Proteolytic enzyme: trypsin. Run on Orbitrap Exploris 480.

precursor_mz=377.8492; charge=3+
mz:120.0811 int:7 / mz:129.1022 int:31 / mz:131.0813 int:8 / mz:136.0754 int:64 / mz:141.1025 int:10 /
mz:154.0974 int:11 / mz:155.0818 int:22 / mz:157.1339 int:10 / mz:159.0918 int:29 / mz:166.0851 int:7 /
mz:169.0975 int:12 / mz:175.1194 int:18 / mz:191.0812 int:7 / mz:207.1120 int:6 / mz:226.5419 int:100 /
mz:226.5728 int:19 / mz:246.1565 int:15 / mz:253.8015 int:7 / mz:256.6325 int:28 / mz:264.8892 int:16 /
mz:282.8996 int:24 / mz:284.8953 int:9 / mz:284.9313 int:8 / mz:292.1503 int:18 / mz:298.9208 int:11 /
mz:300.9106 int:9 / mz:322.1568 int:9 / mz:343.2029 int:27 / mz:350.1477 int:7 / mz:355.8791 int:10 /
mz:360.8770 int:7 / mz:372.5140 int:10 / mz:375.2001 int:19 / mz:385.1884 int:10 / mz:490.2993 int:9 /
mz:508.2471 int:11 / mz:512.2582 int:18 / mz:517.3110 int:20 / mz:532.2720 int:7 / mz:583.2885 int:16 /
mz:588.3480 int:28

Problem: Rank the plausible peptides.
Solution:
  QAYWAHEAR, probability 99%

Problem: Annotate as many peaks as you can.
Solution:
175.12 y1
246.16 y2
375.20 y3
512.26 y4
256.63 y4++
583.29 y5
292.15 y5++
385.19 y6++
136.08 immonium Y
159.09 immonium W

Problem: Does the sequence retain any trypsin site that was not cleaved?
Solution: Missed cleavages: none.

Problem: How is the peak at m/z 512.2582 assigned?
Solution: The peak at m/z 512.2582 is assigned to y4, which represents the last 4 residues (HEAR), charge 1+.